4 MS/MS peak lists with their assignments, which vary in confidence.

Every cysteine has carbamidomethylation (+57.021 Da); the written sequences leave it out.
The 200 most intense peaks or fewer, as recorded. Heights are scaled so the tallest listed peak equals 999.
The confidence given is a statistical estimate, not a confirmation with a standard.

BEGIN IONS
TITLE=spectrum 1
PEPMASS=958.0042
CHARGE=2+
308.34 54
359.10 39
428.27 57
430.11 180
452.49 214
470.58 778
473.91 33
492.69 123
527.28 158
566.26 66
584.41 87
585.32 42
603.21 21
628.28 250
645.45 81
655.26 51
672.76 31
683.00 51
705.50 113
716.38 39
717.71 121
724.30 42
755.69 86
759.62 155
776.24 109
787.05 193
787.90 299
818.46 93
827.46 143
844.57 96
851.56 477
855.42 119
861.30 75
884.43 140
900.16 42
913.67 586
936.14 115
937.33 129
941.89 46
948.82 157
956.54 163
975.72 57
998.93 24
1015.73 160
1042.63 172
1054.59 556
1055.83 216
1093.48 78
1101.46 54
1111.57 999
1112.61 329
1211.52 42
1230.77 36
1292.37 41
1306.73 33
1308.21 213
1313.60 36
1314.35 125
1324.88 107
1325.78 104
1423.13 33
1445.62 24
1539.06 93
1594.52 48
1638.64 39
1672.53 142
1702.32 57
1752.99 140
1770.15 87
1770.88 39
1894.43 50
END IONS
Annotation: none made
Proposed peptides: no peptide assigned
Precursor neutral mass: 1913.994 Da

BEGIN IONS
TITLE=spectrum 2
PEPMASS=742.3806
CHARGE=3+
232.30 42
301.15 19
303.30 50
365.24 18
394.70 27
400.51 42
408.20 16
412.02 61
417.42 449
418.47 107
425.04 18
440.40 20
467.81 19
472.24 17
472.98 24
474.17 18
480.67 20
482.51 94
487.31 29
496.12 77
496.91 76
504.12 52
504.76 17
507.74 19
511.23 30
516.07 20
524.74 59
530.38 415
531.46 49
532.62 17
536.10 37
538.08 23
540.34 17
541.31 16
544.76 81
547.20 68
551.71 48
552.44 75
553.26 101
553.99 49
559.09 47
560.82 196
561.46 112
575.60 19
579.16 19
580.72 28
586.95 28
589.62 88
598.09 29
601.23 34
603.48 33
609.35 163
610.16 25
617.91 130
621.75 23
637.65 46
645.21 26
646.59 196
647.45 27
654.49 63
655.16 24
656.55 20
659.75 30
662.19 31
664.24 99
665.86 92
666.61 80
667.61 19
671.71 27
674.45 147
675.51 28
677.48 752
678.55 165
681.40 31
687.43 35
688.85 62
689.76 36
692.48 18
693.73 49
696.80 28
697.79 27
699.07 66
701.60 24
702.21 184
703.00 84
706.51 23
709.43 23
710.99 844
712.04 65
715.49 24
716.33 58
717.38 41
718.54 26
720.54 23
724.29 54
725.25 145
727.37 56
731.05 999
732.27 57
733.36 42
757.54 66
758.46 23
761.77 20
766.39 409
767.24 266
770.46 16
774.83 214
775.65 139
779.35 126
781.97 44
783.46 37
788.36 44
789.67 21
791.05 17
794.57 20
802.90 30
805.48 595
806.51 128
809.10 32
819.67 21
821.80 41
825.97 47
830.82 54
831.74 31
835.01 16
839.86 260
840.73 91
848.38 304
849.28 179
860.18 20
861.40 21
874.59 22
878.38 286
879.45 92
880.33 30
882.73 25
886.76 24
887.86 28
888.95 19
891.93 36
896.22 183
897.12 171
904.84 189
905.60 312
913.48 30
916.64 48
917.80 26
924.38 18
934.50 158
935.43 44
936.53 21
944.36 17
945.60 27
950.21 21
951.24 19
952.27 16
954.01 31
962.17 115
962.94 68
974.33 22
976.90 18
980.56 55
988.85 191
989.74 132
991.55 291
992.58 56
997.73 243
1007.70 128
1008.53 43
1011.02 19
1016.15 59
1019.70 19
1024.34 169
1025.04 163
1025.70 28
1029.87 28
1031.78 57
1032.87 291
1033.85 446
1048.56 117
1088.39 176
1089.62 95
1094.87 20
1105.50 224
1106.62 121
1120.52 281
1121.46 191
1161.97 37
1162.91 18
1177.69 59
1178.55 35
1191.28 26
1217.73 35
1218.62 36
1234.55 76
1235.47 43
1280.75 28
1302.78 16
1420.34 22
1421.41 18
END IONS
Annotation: none made
Proposed peptides: no confident match
Precursor neutral mass: 2224.120 Da

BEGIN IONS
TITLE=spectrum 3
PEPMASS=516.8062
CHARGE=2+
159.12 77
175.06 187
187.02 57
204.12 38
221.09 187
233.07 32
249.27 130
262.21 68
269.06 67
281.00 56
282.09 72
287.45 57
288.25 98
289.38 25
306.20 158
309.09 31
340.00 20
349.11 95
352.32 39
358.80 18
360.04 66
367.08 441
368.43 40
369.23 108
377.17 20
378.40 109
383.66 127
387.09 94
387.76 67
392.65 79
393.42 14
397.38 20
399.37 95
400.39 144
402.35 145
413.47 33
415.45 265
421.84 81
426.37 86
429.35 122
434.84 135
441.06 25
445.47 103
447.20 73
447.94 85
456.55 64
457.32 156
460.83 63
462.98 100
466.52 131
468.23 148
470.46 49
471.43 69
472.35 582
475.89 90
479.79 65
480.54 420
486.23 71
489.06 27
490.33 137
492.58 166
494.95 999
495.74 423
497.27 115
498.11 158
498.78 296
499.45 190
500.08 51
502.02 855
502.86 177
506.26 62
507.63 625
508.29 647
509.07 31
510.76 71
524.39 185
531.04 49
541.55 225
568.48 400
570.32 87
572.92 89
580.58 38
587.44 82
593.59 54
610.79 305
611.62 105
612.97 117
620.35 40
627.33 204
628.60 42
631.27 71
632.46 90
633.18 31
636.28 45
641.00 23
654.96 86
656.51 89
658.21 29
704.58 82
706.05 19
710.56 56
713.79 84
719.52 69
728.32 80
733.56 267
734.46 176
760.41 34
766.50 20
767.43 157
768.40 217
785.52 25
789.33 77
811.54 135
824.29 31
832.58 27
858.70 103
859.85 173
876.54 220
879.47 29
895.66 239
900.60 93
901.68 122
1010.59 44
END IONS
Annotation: none made
Proposed peptides: no peptide assigned
Precursor neutral mass: 1031.598 Da

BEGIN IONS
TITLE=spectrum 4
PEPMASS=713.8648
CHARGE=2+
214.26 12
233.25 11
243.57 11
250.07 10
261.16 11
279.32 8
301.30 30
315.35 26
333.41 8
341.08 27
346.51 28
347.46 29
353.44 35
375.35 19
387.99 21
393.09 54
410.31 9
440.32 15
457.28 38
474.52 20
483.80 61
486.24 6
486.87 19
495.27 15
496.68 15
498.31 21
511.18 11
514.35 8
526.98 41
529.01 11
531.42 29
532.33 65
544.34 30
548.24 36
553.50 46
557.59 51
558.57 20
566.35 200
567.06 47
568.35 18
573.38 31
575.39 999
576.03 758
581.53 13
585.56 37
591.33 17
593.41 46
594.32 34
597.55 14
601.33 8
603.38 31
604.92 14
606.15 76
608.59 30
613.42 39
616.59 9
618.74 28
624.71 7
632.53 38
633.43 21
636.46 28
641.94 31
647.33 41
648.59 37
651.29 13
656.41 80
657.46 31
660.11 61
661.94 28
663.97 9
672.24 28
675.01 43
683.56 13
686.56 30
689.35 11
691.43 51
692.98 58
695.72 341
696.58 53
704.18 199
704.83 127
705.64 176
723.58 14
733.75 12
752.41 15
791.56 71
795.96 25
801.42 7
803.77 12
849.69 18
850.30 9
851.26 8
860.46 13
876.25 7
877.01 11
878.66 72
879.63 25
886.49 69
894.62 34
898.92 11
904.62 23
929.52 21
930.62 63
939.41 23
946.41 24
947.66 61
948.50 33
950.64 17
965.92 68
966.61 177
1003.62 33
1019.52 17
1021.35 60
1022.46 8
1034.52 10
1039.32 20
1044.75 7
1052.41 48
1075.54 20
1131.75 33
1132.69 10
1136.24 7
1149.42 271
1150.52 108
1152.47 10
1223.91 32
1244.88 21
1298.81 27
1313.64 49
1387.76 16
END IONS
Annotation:
- 531.42: b5-H2O
- 532.33: b5-NH3
- 566.35: y12-H2O++
- 575.39: y12++
- 585.56: y6-H2O
- 636.46: b6
- 686.56: y7-H2O
- 791.56: y8
- 878.66: y9
- 879.63: y9 isotope
- 947.66: y10-H2O
- 948.50: y10-H2O isotope
- 1131.75: y12-H2O
- 1149.42: y12
- 1150.52: y12 isotope
Proposed peptides:
* YNPSSSSTSKALGK, probability 0.99
Monoisotopic mass: 1425.7100 Da
Precursor mass error: +3.6 ppm
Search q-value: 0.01
Source protein: Peptidase A1 domain-containing protein (M408DRAFT_177621, A0A0C2WKB8)
Precursor neutral mass: 1425.715 Da

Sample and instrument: Taxon: Serendipita vermifera MAFF 305830. Protein digestion was performed with trypsin. MS2 resolution: low (0.5 m/z tolerance).